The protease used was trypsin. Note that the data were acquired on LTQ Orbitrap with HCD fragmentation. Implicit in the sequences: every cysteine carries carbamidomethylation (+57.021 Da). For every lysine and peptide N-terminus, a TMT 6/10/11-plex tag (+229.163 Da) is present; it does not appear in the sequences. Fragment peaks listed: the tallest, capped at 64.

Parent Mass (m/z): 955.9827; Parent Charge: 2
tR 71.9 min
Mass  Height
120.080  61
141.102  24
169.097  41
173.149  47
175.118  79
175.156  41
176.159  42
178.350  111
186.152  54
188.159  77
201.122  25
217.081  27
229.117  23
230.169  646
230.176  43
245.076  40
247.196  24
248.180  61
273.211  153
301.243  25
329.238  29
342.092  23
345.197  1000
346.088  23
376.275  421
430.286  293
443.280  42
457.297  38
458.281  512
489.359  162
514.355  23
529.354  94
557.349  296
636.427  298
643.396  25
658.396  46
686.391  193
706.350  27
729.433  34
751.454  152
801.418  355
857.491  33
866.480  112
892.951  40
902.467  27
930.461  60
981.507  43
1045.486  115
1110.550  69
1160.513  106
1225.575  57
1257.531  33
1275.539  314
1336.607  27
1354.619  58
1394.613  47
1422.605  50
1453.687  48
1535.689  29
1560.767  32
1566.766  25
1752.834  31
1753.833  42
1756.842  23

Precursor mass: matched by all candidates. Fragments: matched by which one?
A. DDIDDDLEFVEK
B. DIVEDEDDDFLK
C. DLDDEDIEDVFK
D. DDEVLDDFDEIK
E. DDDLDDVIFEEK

DIVEDEDDDFLK, option B. Matching b and y ions: 6 for A, 22 for B, 8 for C, 8 for D and 4 for E.

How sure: very high, 99%
Fragment assignments:
120.080,imm F
201.122,internal VE-CO
217.081,internal ED-CO
229.117,internal VE
230.169,intact tag
245.076,internal ED
345.197,b1
346.088,internal DDD
376.275,y1
430.286,a2
458.281,b2
489.359,y2
529.354,a3
557.349,b3
636.427,y3
658.396,a4
686.391,b4
751.454,y4
801.418,b5
866.480,y5
902.467,a6
930.461,b6
981.507,y6
1045.486,b7
1110.550,y7
1160.513,b8
1225.575,y8
1257.531,b9-H2O
1275.539,b9
1336.607,y9-H2O
1354.619,y9
1394.613,a10
1422.605,b10
1453.687,y10
1535.689,b11
1566.766,y11